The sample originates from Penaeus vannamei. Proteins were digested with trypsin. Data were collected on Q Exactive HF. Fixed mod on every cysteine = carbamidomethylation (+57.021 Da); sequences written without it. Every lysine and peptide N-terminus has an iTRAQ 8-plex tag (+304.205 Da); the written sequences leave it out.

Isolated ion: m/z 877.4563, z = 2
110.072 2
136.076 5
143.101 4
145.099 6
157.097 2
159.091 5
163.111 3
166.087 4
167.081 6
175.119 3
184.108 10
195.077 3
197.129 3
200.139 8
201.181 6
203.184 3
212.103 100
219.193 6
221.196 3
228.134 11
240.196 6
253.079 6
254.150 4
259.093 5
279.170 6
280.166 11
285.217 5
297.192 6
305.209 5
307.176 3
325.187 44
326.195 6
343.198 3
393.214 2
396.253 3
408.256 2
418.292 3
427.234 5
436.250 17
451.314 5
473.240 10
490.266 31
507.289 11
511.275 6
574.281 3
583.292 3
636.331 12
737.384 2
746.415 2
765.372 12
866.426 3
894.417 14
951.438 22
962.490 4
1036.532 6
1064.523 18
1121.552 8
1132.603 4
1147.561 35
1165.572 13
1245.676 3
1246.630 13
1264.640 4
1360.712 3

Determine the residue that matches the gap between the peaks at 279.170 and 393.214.
gap=114.044; residue=asparagine (N); residue mass=114.043

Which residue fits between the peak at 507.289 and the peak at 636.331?
Observed 129.042, residue mass 129.043, matched to glutamate (E).

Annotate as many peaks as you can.
166.087 is y1, 279.170 is y2, 325.187 is PNL internal, 393.214 is y3, 408.256 is a1, 436.250 is b1, 473.240 is y4-NH3, 490.266 is y4, 507.289 is b2, 636.331 is b3, 737.384 is a4, 765.372 is b4, 866.426 is a5, 894.417 is b5, 951.438 is b6, 1036.532 is a7, 1064.523 is b7, 1147.561 is b8-H2O, 1165.572 is b8, 1246.630 is b9-H2O, 1264.640 is b9

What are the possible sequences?
MAEEEGLTVPNLF
Estimated probability: 0.99